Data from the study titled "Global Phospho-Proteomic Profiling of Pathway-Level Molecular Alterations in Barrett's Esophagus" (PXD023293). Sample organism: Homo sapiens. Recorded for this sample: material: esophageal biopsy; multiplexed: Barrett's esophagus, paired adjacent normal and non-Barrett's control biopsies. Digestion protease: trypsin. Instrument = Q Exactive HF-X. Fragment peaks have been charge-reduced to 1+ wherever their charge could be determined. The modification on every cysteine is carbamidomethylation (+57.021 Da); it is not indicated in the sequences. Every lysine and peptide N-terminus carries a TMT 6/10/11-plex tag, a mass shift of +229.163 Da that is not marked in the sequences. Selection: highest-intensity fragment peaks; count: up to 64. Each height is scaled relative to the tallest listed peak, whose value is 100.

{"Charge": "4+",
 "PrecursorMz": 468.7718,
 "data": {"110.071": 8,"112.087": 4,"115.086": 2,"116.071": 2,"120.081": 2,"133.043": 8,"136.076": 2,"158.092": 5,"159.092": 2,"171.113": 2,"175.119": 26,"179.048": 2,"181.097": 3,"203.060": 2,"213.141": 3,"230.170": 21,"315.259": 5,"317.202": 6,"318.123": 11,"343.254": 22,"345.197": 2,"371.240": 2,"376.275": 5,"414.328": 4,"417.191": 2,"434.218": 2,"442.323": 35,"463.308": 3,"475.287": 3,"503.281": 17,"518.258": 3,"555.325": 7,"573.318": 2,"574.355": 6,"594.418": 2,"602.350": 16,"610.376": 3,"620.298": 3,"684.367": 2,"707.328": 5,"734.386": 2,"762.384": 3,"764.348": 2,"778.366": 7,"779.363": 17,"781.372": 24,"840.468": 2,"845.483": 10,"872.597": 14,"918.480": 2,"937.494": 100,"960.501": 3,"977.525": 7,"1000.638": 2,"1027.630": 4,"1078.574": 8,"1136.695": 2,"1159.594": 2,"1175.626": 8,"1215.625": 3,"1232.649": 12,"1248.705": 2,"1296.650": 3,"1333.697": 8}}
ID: LVPTGPTHREPSPVR
Match confidence: 99%
Modifications: only the fixed ones | Error: +0.0 ppm | Share of listed intensity explained: 38% | Bonds covered: 12 of 14 | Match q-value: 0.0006 | Taxon: Homo sapiens
Ion assignments:
| m/z | ion |
|---|---|
| 175.119 | y1 |
| 371.240 | y3 |
| 555.325 | y5 |
| 684.367 | y6 |
| 840.468 | y7 |
| 977.525 | y8 |
| 1078.574 | y9 |
| 1175.626 | y10 |
| 1232.649 | y11 |
| 1333.697 | y12 |
| 343.254 | b1 |
| 442.323 | b2 |
| 158.092 | y1-NH3 |
| 960.501 | y8-NH3 |
| 1215.625 | y11-NH3 |
| 315.259 | a1 |
| 414.328 | a2 |
| 110.071 | immonium H |
| 112.087 | immonium R-NH3 |
| 230.170 | intact tag |